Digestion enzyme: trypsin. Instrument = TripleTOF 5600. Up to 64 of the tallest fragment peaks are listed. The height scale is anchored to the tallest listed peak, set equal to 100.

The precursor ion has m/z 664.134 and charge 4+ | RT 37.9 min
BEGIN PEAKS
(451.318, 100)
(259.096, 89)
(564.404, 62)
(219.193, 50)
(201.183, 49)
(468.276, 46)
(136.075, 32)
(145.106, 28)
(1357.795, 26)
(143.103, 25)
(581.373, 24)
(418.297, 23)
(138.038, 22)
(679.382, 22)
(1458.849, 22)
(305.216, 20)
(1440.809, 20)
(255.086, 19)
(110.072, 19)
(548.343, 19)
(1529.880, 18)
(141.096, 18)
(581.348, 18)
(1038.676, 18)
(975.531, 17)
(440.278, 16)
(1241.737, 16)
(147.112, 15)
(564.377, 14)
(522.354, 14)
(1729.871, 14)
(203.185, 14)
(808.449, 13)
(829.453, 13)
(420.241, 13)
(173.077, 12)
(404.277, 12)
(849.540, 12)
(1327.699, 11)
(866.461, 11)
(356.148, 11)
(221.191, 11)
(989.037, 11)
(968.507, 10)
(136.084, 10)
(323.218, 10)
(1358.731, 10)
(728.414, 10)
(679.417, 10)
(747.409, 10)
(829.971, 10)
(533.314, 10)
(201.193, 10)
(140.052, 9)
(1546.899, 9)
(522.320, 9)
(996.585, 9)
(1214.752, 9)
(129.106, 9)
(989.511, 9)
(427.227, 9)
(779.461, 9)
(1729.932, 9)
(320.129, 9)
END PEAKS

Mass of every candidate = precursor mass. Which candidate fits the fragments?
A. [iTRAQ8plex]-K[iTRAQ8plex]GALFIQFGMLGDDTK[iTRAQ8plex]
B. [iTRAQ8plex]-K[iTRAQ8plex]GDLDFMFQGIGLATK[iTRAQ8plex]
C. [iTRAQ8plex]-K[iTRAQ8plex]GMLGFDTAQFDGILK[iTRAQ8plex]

Which one? C, [iTRAQ8plex]-K[iTRAQ8plex]GMLGFDTAQFDGILK[iTRAQ8plex]. Counting the matched b and y ions gives 1 for A, 1 for B and 13 for C.

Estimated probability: 99%
Interpreted peaks: 305.216: cleaved tag | 451.318: y_1 | 548.343: b_5²⁺ | 564.404: y_2 | 679.382: b_7²⁺ | 808.449: y_12²⁺ | 829.453: b_10²⁺ | 849.540: y_5 | 989.037: b_13²⁺ | 996.585: y_6 | 1038.676: b_4 | 1357.795: b_7 | 1440.809: b_8-H2O | 1458.849: b_8 | 1529.880: b_9